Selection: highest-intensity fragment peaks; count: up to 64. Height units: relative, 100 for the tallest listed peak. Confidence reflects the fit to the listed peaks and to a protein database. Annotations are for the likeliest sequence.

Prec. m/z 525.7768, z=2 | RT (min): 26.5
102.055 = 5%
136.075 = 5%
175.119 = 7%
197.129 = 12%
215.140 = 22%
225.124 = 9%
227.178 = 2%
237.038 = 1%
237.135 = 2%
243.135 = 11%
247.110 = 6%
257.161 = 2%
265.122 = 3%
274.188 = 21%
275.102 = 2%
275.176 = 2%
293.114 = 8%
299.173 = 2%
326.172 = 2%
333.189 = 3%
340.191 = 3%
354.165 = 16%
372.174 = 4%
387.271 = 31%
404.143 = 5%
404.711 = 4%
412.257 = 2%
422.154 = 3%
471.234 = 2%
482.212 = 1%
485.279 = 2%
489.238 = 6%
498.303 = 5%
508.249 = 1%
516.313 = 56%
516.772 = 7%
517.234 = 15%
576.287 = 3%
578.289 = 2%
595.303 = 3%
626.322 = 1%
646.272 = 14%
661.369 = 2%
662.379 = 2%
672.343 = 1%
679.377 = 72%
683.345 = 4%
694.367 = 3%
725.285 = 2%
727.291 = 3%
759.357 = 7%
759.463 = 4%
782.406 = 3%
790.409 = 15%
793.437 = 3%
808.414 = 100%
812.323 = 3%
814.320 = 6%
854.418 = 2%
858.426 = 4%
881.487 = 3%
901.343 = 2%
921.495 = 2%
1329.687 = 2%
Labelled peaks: 175.12 (y1); 274.19 (y2); 387.27 (y3); 516.31 (y4); 679.38 (y5); 340.19 (y5^2); 808.41 (y6); 404.71 (y6^2); 921.50 (y7); 243.14 (b2); 372.17 (b3); 257.16 (y2-NH3); 498.30 (y4-H2O); 661.37 (y5-H2O); 790.41 (y6-H2O); 225.12 (b2-H2O); 354.17 (b3-H2O); 517.23 (b4-H2O); 646.27 (b5-H2O); 759.36 (b6-H2O); 858.43 (b7-H2O); 102.06 (a1); 215.14 (a2); 516.77 (prec-H2O^2); 265.12 (int. EY-CO); 275.10 (int. EY-H2O); 293.11 (int. EY); 404.14 (int. EYE-H2O); 422.15 (int. EYE); 136.08 (immonium Y)
Peptide call: EIEYEIVR
Est. probability: 99%
Mods: none
Precursor error: -0.3 ppm
Explained intensity: 82%
Protein match: Carbamoyl phosphate synthase arginine-specific large chain (Tb05.6E7.720, Q57U86)
Residues: 578-585
Protein's organism: Trypanosoma brucei
Measured neutral mass: 1049.539 Da
Stretches of unproven order: none
Likely interfering peptide: C(+45.99)SSC(+45.99)GWTGR (2+), giving 237.04 (b2); 333.19 (y3); 576.29 (y5); 725.29 (y6); 812.32 (y7)

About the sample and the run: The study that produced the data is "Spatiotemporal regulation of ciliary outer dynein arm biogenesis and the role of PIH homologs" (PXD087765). The sample was prepared from Trypanosoma brucei. YFP-IC1 captured on GFP-Trap beads (BioID2 baits on streptavidin beads); on-bead TCEP reduction, MMTS alkylation, overnight trypsin digestion, desalting; LC-MS/MS on TripleTOF 5600. Conditions of this sample: genotype: PIH1D1 RNAi knockdown. Digestion of the proteins employed trypsin. Run on TripleTOF 5600.